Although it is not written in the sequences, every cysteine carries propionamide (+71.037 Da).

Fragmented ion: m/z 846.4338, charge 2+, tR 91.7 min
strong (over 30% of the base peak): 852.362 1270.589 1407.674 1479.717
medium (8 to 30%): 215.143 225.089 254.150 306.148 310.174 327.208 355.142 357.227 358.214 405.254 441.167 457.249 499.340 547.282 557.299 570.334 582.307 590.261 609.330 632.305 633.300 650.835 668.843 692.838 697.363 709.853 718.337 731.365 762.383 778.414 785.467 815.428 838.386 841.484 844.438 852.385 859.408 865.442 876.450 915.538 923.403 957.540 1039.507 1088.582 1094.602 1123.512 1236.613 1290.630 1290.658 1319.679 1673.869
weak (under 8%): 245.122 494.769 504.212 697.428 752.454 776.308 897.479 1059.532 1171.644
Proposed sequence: ELITM(ox)MLLVDVDQR
Reliability: fairly high, 90%
Next best: none
Mass error: -6.1 ppm | Bonds covered: 6 of 13 | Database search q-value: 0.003 | From protein: Serine/threonine-protein kinase DCLK1 (DCLK1, O15075) | Position in protein: 622-635 | Protein's organism: Homo sapiens
Fragment ions: [(215.143, "a2"), (632.305, "y5"), (668.843, "y11++"), (731.365, "y6"), (844.438, "y7"), (957.540, "y8"), (1088.582, "y9")]

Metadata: The sample material stems from Homo sapiens. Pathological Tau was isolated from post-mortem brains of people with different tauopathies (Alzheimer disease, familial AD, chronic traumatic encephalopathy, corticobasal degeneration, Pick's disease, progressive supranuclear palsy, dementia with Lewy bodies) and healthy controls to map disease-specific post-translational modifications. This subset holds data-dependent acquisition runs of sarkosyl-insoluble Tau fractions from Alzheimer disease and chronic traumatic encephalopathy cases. Experimental condition: material: cerebral cortex; clinical group: chronic traumatic encephalopathy; extract: sarkosyl-insoluble fraction. The protease here was trypsin. Source instrument: timsTOF Pro.